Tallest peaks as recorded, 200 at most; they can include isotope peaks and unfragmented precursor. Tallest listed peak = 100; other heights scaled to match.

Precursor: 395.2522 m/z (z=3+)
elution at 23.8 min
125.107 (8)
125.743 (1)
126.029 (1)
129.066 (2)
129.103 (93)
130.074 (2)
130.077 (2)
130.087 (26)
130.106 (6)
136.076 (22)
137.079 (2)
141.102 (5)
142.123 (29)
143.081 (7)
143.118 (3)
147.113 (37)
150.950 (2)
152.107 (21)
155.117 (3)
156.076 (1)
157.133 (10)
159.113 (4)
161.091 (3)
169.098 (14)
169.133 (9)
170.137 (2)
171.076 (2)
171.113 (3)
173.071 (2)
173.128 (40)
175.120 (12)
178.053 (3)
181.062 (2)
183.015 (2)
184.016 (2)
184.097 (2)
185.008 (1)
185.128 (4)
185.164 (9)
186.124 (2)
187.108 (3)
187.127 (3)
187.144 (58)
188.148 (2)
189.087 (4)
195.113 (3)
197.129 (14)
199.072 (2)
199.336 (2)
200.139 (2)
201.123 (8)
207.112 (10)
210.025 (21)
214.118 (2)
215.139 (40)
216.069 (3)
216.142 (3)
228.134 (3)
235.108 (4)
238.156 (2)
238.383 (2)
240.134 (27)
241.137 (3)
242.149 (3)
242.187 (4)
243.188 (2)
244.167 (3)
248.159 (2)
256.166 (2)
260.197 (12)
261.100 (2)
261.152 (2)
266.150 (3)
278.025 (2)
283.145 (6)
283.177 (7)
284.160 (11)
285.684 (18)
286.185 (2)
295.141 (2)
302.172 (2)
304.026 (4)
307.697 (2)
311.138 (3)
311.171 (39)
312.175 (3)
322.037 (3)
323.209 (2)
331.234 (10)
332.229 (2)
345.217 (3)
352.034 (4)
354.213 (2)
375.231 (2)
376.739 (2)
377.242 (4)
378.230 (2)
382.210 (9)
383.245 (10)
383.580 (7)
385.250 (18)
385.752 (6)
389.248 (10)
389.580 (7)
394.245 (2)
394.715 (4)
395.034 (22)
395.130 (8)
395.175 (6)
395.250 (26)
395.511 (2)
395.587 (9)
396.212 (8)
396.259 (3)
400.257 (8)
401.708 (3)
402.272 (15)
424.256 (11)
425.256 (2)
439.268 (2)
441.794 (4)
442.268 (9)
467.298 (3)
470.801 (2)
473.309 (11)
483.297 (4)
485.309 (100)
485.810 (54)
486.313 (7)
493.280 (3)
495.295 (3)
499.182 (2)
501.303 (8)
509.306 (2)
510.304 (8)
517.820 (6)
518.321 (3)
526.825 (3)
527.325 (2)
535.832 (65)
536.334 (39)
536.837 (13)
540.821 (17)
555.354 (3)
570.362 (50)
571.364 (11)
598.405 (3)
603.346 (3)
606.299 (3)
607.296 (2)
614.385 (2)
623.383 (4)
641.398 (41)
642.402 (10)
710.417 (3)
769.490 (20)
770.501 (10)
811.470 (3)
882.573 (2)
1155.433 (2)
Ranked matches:
- LTSIKAPAAAIK [secure, 99%]
Chemical formula: C54H98N14O15 | Mass error: +1.0 ppm | Cleavages seen: 11 of 11 | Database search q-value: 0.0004 | Protein match: Large ribosomal subunit protein uL23 (rpl23a, Q54BQ3) | Position in protein: 22-33 | Organism: Dictyostelium discoideum | Measured neutral mass: 1182.735 Da | Residues whose order the peaks leave open: none
Interpreted peaks:
129.103  y1-H2O
130.087  y1-NH3
141.102  int. AP-CO
143.081  int. AA
147.113  y1
157.133  int. AI-CO
161.091  int. TS-CO
169.098  int. AP
171.076  int. TS-H2O
173.128  int. SI-CO
185.128  int. AI
187.144  a2
188.148  a2 M+1
189.087  int. TS
197.129  b2-H2O
200.139  int. KA
201.123  int. SI
214.118  int. AAA
215.139  b2
216.142  b2 M+1
240.134  int. APA
241.137  int. APA M+1
242.187  y2-H2O
256.166  int. AAI
260.197  y2
284.160  b3-H2O
285.684  y6^2
286.185  y6^2 M+1
302.172  b3
307.697  b6^2
311.171  int. APAA
312.175  int. APAA M+1
331.234  y3
376.739  y8-NH3^2
385.250  y8^2
385.752  y8^2 M+1
389.248  prec-H2O^3
389.580  prec-H2O^3 M+1
395.250  prec^3
395.587  prec^3 M+1
400.257  int. SIKA
402.272  y4
424.256  int. PAAAI
425.256  int. PAAAI M+1
441.794  y9^2
473.309  y5
485.309  y10^2
485.810  y10^2 M+1
486.313  y10^2 M+2
526.825  y11-H2O^2
527.325  y11-H2O^2 M+1
535.832  y11^2
536.334  y11^2 M+1
536.837  y11^2 M+2
570.362  y6
571.364  y6 M+1
614.385  b6
641.398  y7
642.402  y7 M+1
769.490  y8
882.573  y9

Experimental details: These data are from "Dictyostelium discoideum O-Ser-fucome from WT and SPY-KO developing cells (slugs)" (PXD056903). The sample analysed here came from Dictyostelium discoideum. Experimental condition: strain: AX3; genotype: wild type; treatment: immunoprecipitation with anti-O-Ser-fucose antibody; extract: anti-FOS immunoprecipitate. Protease: trypsin. MS instrument: Q Exactive Plus | fragmentation: HCD.